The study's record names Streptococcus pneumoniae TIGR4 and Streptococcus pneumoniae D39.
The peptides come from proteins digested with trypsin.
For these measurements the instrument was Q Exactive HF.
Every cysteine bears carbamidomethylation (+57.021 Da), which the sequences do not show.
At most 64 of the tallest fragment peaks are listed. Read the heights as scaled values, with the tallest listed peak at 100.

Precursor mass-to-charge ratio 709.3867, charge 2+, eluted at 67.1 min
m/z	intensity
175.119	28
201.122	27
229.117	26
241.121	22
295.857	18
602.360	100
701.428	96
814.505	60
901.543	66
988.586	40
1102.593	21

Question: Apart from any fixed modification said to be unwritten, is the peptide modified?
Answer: Nope.

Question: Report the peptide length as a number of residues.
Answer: It contains 13 residues.

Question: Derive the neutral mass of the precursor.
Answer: Neutral mass = 2 × (m/z − 1.00728) = 1416.759 Da.

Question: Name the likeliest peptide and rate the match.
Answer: IDSNSSLVSQLVR, probability 99%

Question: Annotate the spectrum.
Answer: y5 at 602.360, y6 at 701.428, y8 at 901.543, y7 at 814.505, y1 at 175.119, a2 at 201.122, b2 at 229.117

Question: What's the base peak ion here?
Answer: The ion y5 gives the peak at m/z 602.360; it corresponds to the last 5 residues (SQLVR), charge 1+.

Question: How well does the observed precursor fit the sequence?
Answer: The m/z calculates to 709.3859, so the error is +1.1 ppm.